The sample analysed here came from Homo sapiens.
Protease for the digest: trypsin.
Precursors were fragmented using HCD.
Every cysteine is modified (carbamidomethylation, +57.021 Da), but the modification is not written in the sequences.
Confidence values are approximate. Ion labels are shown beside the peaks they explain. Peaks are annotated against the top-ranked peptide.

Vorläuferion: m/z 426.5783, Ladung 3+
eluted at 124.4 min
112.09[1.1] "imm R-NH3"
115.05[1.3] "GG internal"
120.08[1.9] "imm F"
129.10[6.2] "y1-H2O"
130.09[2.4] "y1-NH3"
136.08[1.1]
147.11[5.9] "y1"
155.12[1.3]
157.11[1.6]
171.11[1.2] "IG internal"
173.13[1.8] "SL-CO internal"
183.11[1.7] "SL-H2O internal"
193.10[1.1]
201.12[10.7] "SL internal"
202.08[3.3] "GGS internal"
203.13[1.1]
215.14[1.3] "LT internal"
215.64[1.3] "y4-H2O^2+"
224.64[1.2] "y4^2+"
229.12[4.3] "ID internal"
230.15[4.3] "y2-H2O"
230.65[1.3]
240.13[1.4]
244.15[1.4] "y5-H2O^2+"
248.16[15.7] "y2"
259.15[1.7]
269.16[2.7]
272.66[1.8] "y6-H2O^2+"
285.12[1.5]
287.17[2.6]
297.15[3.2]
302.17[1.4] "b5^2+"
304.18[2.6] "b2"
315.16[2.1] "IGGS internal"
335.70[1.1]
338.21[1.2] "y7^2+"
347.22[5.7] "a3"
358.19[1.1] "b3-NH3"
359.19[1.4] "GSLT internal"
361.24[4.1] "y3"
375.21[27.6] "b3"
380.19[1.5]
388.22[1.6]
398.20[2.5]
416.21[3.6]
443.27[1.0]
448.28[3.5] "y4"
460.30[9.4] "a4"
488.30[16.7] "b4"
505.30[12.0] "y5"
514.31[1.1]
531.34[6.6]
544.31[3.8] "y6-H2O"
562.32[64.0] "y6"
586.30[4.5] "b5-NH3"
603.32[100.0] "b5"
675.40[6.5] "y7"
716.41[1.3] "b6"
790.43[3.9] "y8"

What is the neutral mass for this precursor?
First m/z − 1.00728, then × 3: 1276.713 Da.

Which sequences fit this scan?
RFAIDIGGSLTK
Estimated confidence: 0.99